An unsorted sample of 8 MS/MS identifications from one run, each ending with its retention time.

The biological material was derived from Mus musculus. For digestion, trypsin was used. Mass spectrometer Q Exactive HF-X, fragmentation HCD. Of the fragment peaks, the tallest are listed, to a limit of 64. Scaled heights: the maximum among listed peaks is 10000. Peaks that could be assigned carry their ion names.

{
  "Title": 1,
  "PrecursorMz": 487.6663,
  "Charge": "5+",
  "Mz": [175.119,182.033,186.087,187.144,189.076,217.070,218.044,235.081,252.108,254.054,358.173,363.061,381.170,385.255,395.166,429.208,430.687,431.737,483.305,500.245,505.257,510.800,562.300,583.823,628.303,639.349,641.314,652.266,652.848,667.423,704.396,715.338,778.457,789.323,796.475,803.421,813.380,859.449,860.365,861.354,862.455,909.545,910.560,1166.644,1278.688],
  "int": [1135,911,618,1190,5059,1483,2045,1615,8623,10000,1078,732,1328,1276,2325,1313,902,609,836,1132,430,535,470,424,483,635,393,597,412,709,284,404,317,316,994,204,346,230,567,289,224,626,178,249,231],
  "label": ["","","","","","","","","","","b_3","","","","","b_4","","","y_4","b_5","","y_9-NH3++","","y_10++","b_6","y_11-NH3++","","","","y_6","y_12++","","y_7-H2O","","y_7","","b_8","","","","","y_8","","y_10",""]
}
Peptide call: TQQAAQANITLQEQIEAIHKAK (prob. 0.99)
RT: 50.0 min

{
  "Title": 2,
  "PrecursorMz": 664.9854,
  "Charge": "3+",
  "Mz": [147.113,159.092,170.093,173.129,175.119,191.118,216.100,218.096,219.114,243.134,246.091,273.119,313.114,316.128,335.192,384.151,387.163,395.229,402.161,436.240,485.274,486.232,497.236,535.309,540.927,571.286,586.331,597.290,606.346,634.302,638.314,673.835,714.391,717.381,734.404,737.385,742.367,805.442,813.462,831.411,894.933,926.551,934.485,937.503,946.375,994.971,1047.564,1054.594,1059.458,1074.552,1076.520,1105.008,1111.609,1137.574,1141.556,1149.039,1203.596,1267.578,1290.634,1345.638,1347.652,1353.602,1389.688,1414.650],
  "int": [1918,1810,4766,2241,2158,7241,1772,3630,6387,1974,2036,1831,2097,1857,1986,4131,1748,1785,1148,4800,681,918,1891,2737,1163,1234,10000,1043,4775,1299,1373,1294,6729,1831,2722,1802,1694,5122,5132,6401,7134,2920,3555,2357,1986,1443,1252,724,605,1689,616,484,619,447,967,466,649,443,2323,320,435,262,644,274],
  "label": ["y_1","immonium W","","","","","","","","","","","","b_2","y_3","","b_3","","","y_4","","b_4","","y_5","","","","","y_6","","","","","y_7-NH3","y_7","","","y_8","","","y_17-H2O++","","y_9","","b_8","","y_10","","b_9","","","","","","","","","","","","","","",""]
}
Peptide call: WEAVDESELEAQAVTTSK (prob. 0.99)
Probably co-isolated: FAIGSQVSEHSIVQDFTK [z=3] - 219.11 b_2; 395.23 y_3; 638.31 y_5; 737.39 y_6; 937.50 y_8; 1074.55 y_9; 1203.60 y_10; 1290.63 y_11
RT: 65.1 min

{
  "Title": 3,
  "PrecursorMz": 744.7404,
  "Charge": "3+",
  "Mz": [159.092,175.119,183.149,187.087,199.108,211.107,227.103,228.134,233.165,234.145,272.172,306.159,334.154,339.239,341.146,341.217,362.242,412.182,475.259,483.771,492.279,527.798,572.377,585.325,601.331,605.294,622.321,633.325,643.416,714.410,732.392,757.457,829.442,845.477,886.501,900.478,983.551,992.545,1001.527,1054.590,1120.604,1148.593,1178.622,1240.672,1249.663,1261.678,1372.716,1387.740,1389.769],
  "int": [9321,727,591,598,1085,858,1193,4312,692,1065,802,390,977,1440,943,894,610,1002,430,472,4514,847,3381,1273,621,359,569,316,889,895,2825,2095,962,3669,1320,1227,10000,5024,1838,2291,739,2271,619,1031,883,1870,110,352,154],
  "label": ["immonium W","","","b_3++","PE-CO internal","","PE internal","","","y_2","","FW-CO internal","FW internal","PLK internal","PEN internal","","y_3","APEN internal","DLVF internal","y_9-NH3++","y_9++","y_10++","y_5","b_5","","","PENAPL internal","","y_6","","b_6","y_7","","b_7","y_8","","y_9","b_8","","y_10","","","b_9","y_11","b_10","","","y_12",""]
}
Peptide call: KEDLVFIFWAPENAPLKSK (prob. 0.99)
RT: 76.3 min

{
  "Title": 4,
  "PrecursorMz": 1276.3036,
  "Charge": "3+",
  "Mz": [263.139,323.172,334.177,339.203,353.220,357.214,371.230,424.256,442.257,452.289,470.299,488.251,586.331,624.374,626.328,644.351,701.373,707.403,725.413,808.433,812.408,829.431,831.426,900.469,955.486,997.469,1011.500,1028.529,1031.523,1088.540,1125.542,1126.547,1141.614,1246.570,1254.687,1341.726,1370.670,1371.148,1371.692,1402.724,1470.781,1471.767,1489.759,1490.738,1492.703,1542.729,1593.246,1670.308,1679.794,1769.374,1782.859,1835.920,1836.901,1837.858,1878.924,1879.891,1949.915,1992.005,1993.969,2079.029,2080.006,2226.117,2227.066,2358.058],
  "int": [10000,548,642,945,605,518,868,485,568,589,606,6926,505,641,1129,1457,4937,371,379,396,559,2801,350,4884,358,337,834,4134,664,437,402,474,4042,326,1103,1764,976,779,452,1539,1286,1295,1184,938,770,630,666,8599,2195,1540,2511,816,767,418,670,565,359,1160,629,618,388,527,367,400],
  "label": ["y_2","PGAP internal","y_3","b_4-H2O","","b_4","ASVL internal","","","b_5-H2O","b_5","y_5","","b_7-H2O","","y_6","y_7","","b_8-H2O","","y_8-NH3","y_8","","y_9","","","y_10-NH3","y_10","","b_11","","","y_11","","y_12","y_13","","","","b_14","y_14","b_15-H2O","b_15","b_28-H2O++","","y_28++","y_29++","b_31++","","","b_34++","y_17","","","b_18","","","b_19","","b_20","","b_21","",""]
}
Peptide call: VASVLATTTEDTGRSPEYLSFMESLLQAQGRPGAPF (prob. 0.99)
RT: 102.3 min

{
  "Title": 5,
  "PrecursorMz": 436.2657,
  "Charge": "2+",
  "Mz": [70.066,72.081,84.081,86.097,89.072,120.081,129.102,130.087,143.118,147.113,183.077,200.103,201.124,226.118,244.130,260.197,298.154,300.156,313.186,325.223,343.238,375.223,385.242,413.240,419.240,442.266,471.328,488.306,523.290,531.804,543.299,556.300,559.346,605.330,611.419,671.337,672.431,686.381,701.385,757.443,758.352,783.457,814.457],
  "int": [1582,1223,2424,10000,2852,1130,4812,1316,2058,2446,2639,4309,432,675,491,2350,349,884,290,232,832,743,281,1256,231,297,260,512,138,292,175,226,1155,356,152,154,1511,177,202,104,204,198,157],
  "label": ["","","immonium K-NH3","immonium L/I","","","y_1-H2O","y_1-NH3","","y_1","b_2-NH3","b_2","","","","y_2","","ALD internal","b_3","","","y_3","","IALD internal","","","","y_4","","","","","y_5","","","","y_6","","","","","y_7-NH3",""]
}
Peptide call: AQIALDIK (prob. 0.99)
RT: 48.7 min

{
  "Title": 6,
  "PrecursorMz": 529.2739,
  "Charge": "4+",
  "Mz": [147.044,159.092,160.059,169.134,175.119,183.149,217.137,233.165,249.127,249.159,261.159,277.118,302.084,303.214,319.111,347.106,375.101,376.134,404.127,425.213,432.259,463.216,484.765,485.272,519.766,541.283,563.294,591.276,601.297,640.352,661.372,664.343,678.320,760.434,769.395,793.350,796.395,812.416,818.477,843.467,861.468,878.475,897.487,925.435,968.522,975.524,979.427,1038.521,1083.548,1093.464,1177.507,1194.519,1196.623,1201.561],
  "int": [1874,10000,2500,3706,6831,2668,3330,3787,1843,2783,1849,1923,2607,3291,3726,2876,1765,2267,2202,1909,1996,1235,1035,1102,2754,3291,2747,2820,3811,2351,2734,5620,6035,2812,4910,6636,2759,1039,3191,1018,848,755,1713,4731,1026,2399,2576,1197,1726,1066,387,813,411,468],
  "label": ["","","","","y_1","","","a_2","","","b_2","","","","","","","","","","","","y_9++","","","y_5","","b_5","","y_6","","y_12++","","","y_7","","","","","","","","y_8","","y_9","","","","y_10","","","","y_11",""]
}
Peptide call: FLESNPVMIDAKEVSAAHR (prob. 0.99)
RT: 54.1 min

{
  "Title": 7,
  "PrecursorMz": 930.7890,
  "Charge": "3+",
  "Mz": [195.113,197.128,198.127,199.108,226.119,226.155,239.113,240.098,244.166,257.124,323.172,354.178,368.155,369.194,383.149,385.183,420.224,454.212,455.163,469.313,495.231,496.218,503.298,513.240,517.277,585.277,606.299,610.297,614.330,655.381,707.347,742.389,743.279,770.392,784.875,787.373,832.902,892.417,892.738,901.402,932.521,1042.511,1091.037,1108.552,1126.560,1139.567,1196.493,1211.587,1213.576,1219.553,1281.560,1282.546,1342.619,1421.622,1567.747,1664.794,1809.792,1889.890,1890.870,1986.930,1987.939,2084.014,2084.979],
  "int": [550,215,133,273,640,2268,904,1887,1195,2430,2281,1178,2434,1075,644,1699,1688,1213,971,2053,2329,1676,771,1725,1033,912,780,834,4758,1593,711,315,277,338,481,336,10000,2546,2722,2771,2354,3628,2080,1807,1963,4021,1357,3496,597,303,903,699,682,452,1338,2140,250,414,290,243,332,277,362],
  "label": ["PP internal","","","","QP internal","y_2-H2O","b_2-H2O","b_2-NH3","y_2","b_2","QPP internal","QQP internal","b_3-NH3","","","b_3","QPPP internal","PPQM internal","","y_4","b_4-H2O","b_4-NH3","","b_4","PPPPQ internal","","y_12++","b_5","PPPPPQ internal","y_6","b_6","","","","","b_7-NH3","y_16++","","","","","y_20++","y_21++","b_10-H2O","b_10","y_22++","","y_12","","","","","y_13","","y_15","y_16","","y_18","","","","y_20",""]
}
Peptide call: QQQQPPPPPQPPQMPEGSADGEPKPK (prob. 0.99)
RT: 45.7 min

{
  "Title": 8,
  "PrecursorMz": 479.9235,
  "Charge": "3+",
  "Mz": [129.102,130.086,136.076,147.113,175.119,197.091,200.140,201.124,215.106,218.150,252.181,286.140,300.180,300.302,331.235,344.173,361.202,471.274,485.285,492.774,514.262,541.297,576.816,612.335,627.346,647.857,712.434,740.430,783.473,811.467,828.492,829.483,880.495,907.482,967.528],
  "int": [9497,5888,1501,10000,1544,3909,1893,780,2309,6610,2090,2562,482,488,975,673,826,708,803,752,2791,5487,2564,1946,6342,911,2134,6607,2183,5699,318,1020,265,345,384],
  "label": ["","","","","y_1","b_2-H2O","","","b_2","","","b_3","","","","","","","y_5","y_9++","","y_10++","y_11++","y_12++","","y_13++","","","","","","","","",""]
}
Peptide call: [Acetyl]-TAAAPSQQRPAAAR (prob. 0.99)
RT: 26.8 min